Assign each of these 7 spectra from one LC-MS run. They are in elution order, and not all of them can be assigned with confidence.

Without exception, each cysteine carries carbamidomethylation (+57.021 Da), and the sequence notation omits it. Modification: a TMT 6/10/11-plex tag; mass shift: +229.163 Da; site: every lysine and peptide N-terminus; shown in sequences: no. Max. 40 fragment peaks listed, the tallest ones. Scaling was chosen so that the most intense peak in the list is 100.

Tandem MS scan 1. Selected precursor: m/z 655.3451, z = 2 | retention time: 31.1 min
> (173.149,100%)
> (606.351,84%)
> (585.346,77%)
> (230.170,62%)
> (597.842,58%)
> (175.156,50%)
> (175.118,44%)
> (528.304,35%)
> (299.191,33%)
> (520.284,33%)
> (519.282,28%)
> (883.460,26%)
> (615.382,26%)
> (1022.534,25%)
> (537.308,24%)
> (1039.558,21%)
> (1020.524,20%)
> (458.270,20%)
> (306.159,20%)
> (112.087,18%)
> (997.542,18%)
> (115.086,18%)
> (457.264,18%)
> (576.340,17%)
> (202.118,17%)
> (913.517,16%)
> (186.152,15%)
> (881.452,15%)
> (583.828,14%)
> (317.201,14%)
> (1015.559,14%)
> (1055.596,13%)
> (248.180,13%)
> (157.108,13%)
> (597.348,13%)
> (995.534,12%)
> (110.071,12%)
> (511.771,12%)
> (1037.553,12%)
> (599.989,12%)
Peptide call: not identified

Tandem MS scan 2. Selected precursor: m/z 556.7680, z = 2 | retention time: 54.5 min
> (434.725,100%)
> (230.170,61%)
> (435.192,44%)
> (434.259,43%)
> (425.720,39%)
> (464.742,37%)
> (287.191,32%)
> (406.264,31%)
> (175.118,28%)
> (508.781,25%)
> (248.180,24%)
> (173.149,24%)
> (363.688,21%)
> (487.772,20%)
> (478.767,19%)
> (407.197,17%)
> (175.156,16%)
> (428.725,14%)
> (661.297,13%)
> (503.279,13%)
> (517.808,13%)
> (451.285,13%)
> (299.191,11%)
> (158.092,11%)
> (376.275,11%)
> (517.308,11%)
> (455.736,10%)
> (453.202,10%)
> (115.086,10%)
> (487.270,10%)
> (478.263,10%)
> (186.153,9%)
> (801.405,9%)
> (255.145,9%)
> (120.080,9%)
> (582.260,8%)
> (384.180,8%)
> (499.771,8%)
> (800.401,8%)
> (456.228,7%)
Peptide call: unidentified

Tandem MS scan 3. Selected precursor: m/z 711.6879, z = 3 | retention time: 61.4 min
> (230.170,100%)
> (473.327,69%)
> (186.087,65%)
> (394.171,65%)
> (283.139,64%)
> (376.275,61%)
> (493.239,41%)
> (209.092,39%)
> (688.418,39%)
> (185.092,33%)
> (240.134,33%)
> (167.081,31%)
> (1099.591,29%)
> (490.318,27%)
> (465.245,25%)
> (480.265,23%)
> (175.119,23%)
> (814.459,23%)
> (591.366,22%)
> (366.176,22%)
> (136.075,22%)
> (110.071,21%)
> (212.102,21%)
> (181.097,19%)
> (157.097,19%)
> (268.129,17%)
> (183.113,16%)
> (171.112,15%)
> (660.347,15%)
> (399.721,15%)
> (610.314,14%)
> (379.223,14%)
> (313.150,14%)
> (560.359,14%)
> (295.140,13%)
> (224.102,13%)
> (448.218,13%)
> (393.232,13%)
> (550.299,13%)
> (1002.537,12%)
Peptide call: not identified

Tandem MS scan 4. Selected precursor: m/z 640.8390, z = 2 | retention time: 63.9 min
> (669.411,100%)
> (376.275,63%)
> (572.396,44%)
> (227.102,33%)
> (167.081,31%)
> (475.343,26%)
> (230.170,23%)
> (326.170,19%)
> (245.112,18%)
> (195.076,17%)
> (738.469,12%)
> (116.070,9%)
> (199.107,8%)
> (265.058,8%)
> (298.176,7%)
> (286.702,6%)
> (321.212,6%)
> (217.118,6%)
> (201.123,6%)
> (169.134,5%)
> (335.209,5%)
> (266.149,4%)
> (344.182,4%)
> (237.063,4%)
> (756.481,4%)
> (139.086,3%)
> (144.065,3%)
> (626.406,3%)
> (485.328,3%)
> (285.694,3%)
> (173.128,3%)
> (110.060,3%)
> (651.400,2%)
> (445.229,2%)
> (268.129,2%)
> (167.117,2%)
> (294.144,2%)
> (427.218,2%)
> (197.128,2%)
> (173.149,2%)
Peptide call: unidentified

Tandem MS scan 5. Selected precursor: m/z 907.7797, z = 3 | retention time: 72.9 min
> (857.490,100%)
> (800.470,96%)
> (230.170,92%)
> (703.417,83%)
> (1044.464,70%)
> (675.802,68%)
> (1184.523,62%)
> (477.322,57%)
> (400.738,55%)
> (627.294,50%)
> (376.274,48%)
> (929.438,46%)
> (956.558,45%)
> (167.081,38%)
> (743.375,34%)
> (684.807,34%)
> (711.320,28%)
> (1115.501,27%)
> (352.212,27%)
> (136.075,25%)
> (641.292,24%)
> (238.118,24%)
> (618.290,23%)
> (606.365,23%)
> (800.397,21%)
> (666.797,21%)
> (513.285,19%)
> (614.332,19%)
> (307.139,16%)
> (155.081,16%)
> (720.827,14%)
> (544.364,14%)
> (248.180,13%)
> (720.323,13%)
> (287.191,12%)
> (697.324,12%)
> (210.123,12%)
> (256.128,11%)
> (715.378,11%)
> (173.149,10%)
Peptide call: unassigned

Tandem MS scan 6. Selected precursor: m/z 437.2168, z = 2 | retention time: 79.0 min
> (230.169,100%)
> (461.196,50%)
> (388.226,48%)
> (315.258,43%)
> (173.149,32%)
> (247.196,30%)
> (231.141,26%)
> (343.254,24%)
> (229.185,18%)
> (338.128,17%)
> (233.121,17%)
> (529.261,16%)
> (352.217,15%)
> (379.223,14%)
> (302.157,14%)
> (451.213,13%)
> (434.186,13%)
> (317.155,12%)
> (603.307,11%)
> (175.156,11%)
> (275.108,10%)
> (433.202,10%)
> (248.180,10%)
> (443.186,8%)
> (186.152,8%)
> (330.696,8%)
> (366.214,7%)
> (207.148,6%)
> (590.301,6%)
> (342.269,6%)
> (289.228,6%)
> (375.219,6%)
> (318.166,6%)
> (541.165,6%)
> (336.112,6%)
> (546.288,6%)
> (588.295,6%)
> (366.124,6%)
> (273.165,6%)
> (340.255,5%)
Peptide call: not identified

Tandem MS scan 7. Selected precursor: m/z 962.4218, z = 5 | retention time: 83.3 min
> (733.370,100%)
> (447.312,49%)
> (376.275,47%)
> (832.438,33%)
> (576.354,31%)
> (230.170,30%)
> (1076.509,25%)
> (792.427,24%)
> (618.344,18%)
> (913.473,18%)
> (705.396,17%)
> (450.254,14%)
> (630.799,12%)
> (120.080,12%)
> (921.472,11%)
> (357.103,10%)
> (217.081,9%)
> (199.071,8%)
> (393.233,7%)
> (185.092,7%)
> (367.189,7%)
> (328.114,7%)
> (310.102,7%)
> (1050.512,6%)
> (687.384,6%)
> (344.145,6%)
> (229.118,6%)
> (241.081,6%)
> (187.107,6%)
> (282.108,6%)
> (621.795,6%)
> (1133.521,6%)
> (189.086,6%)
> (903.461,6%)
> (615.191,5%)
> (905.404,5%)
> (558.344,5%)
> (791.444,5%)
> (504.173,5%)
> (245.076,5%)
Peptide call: not identified

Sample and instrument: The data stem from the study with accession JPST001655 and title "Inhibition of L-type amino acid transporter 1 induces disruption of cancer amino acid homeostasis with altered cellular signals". Material from Homo sapiens was analysed. The digesting enzyme was trypsin. Instrument for these spectra: Q Exactive.